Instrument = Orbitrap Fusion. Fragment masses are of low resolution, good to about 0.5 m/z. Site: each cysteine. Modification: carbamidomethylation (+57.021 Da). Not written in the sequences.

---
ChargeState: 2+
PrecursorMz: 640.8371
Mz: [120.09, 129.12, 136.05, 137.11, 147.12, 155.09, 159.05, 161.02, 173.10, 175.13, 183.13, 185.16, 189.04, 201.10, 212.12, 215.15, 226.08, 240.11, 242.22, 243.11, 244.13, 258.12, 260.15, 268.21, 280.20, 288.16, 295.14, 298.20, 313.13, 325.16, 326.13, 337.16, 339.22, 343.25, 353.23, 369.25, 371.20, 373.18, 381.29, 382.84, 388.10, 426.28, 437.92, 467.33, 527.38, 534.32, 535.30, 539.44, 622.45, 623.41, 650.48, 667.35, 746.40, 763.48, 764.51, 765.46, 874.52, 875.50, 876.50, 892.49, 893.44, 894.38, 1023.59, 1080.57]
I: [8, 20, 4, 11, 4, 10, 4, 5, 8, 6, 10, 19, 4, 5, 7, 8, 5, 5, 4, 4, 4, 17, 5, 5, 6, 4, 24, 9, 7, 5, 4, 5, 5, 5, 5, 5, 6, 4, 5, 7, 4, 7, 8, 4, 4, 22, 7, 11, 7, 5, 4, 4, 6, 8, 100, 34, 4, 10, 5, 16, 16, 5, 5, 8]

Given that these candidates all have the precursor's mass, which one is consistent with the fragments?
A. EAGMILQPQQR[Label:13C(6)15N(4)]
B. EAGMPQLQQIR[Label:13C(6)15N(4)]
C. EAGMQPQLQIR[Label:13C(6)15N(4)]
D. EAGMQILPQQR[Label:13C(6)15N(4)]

Final answer: C, EAGMQPQLQIR[Label:13C(6)15N(4)]. The b and y ions that match come to 7 for A, 9 for B, 12 for C and 10 for D.

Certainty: 0.99
Annotated peaks:
ion	m/z
a2	173.10
b2-H2O	183.13
y1	185.16
b2	201.10
b3-H2O	240.11
b3	258.12
y2-H2O	280.20
y2	298.20
b4-H2O	371.20
y6 2+	382.84
y3	426.28
y4	539.44
y5-NH3	650.48
y5	667.35
y6	764.51
y6 M+1	765.46
y7-H2O	874.52
y7-NH3	875.50
y7-NH3 M+1	876.50
y7	892.49
y8	1023.59
y9	1080.57